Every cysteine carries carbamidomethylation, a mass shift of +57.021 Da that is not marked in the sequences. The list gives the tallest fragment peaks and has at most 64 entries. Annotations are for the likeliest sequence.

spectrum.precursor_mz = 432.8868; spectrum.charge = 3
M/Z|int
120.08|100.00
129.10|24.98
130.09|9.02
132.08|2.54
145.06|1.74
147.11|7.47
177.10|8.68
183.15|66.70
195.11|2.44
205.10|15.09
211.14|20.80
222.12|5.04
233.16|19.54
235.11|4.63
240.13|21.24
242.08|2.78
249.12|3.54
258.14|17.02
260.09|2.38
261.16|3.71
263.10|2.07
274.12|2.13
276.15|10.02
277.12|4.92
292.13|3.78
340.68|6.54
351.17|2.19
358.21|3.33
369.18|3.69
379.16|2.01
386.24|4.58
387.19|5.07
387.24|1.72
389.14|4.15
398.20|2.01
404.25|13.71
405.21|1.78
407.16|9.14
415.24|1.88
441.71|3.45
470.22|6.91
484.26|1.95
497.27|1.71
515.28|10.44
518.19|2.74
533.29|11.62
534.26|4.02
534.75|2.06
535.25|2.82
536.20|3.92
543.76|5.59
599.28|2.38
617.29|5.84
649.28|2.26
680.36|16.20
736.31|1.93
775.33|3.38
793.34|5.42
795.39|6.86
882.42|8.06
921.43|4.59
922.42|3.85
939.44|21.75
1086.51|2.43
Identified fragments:
ion	m/z
immonium F	120.08
y1-H2O	129.10
y1-NH3	130.09
internal-GS	145.06
y1	147.11
internal-FG-CO	177.10
a2	183.15
internal-FG	205.10
b2	211.14
internal-LF-CO	233.16
internal-DF-CO	235.11
internal-GSD-H2O	242.08
internal-FE-CO	249.12
y2-H2O	258.14
internal-GSD	260.09
internal-LF	261.16
internal-DF	263.10
internal-FGS-H2O	274.12
y2	276.15
internal-FE	277.12
internal-FGS	292.13
y5^2+	340.68
b3	358.21
internal-EKE-H2O	369.18
y3-H2O	386.24
internal-EKE	387.19
a4	387.24
y6^2+	398.20
y3	404.25
internal-FEK	405.21
internal-FGSD	407.16
b4	415.24
y7^2+	441.71
y8^2+	470.22
b5-H2O	484.26
y4-H2O	515.28
y4	533.29
y9-H2O^2+	534.75
y9^2+	543.76
b6-H2O	599.28
b6	617.29
y5	680.36
y6	795.39
y7	882.42
y8-H2O	921.43
y8-NH3	922.42
y8	939.44
y9	1086.51
Potential peptides:
- PLFGSDFEKEK, firm
PTMs: none
Molecular formula: C60H89N13O19
Monoisotopic mass: 1295.6398 Da
Precursor error: -0.9 ppm
Explained intensity: 88%
Protein's organism: Homo sapiens
Residues whose order the peaks leave open: P1-L2

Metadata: Material from Homo sapiens was analysed. For digestion, trypsin was used. Fragmentation by HCD.